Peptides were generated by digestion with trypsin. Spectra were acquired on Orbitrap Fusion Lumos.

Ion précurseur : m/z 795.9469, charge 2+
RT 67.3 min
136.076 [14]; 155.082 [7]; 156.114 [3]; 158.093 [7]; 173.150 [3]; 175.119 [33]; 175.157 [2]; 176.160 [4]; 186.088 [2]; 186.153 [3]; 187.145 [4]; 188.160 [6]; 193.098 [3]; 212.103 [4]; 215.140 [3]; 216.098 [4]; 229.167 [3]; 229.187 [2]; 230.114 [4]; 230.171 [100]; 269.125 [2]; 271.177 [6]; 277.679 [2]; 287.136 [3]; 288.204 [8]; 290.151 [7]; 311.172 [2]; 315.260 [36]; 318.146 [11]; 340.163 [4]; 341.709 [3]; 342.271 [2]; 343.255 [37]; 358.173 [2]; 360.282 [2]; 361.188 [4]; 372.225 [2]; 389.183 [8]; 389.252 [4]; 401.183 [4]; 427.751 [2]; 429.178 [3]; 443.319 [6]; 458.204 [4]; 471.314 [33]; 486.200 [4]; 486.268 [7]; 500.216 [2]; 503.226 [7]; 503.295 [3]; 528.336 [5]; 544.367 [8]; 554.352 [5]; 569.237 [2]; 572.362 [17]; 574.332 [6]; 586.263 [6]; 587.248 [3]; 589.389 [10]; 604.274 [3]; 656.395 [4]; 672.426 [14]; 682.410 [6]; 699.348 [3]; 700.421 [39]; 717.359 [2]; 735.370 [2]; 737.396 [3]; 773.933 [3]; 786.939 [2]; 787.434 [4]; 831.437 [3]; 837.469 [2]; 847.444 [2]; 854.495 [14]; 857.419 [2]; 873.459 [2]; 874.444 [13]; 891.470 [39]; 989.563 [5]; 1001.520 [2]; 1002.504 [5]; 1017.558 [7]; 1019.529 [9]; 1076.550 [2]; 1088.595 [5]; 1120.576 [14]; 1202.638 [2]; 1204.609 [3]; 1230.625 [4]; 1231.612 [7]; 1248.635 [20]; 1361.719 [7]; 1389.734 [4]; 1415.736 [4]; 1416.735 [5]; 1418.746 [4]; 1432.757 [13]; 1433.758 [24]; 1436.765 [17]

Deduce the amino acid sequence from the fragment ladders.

The 2+ precursor ion, m/z 795.9469, has neutral mass 1589.879 Da.

Reading the y ions from the C-terminus, with water plus a proton (19.018) as the start:
y1 175.119: +156.101 = R
y2 288.204: +113.085 = L/I
y3 389.252: +101.048 = T
y4 503.295: +114.043 = N
y5 574.332: +71.037 = A
y6 737.396: +163.064 = Y
y8 891.470: +154.074 = tentatively G + P, order unknown
y9 1019.529: +128.059 = Q
y10 1120.576: +101.047 = T
y11 1248.635: +128.059 = Q
Gap between the last y ion and the whole peptide (MH+): 342.25 = L/I with the terminal +229.16

We read the b series from the N-terminus, starting from a proton (1.007):
b1 343.255: +342.248 = L/I with the terminal +229.16
b2 471.314: +128.059 = Q
b3 572.362: +101.048 = T
b4 700.421: +128.059 = Q
b6 854.495: +154.074 = tentatively G + P, order unknown
b7 1017.558: +163.063 = Y
b8 1088.595: +71.037 = A
b9 1202.638: +114.043 = N
Difference between MH+ less water and the last b ion: 370.24 = a gap, left open

These singly charged ions give only part of the sequence: [TMT6plex]-LQTQ{154.074}YANTLR. L = Leu or Ile.

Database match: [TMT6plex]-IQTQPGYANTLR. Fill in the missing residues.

PG accounts for the 154.074 gap (calc. 154.074).
The whole peptide comes to 1589.873 Da, against 1589.879 measured.

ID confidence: firm
Matched peaks:
m/z 136.076: Y immonium
m/z 155.082: int. PG
m/z 158.093: y(1)-NH3
m/z 175.119: y(1)
m/z 186.088: int. AN
m/z 187.145: int. TL-CO
m/z 212.103: int. QT-H2O
m/z 215.140: int. TL
m/z 216.098: int. NT
m/z 230.114: int. QT
m/z 230.171: whole tag
m/z 269.125: int. ANT-H2O
m/z 271.177: y(2)-NH3
m/z 287.136: int. ANT
m/z 288.204: y(2)
m/z 315.260: a(1)
m/z 318.146: int. PGY
m/z 340.163: int. QTQ-H2O
m/z 343.255: b(1)
m/z 358.173: int. QTQ
m/z 372.225: y(3)-NH3
m/z 389.183: int. PGYA
m/z 389.252: y(3)
m/z 443.319: a(2)
m/z 471.314: b(2)
m/z 486.268: y(4)-NH3
m/z 503.226: int. PGYAN
m/z 503.295: y(4)
m/z 544.367: a(3)
m/z 554.352: b(3)-H2O
m/z 572.362: b(3)
m/z 574.332: y(5)
m/z 604.274: int. PGYANT
m/z 672.426: a(4)
m/z 682.410: b(4)-H2O
m/z 700.421: b(4)
m/z 737.396: y(6)
m/z 786.939: precursor-H2O++
m/z 787.434: precursor-NH3++
m/z 837.469: b(6)-NH3
m/z 854.495: b(6)
m/z 873.459: y(8)-H2O
m/z 874.444: y(8)-NH3
m/z 891.470: y(8)
m/z 989.563: a(7)
m/z 1001.520: y(9)-H2O
m/z 1002.504: y(9)-NH3
m/z 1017.558: b(7)
m/z 1019.529: y(9)
m/z 1088.595: b(8)
m/z 1120.576: y(10)
m/z 1202.638: b(9)
m/z 1230.625: y(11)-H2O
m/z 1231.612: y(11)-NH3
m/z 1248.635: y(11)